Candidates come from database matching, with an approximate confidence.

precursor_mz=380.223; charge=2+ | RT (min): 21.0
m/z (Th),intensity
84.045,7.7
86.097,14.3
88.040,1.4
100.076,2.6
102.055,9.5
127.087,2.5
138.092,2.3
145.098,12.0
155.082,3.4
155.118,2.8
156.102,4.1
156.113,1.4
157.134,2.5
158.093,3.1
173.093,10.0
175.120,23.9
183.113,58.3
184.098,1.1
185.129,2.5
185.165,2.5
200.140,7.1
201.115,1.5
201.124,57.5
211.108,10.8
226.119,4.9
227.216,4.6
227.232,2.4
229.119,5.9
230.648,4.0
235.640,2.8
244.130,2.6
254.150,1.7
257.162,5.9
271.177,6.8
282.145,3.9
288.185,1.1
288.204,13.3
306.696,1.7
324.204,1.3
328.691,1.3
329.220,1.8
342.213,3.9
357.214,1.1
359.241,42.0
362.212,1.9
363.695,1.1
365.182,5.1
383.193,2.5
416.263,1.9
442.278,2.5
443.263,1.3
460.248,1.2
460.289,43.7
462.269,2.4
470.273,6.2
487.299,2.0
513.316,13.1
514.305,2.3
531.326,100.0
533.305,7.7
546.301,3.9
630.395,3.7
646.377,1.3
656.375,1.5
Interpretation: EVATAIR
Reliability: 99%
Explained intensity: 75% | Bonds covered: 6 of 6 | Protein: Small ribosomal subunit protein uS5 (rps2, Q6NWC3) | Protein positions: 132-138 | Protein's organism: Danio rerio | Observed mass: 758.431 Da
Fragment ions:
175.120	y1
288.204	y2
359.241	y3
460.289	y4
230.648	y4 2+
531.326	y5
630.395	y6
229.119	b2
158.093	y1-NH3
271.177	y2-NH3
342.213	y3-NH3
442.278	y4-H2O
443.263	y4-NH3
513.316	y5-H2O
514.305	y5-NH3
257.162	y5-H2O 2+
306.696	y6-H2O 2+
211.108	b2-H2O
282.145	b3-H2O
383.193	b4-H2O
102.055	a1
201.124	a2
145.098	int AT-CO
155.082	int AT-H2O
157.134	int AI-CO
173.093	int AT
185.129	int AI
226.119	int ATA-H2O
244.130	int ATA
357.214	int ATAI
84.045	imm E-H2O
86.097	imm L/I

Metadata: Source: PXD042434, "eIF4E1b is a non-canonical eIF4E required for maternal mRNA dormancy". Species sampled: Danio rerio. The proteins had been digested by trypsin. Precursors were fragmented using HCD.